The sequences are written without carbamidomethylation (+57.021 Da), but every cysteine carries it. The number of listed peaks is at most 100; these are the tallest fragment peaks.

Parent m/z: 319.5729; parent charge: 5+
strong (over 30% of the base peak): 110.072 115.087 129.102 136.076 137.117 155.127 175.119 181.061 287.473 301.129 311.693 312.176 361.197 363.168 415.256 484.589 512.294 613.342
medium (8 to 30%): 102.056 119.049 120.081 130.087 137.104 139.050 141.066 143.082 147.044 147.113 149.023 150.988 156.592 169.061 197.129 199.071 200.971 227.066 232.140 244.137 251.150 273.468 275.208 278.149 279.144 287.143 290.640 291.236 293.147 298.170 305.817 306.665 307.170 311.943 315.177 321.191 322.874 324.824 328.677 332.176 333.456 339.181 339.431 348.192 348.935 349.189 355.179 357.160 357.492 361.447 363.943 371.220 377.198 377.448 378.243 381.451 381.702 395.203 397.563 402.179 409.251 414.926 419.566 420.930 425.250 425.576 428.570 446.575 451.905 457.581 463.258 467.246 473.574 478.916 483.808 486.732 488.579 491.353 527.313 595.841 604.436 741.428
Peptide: AANM[Oxidation]HAQIKTSLHR [confident, 99%]
PTMs: oxidation on M4
Formula: C66H112N24O20S
Calculated mass: 1592.8205 Da
Species: Homo sapiens
Observed mass: 1592.828 Da
Stretches of unproven order: A6-I8, S11-L12
Fragment annotation: 175.119 -> y1, 312.176 -> y2, 156.592 -> y2^2+, 512.294 -> y4, 613.342 -> y5, 371.220 -> y6^2+, 527.313 -> y9^2+, 595.841 -> y10^2+, 397.563 -> y10^3+, 446.575 -> y11^3+, 484.589 -> y12^3+, 143.082 -> b2, 298.170 -> y5-H2O^2+, 115.087 -> a2, 110.072 -> Imm-H

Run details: The sample derives from Homo sapiens. Sample conditions: material: FFPE prostate tissue; extract: whole cell protein extract; method: super-SILAC spike-in, SAX fractionation, Q Exactive. Proteolytic enzyme: trypsin. Fragmentation by HCD.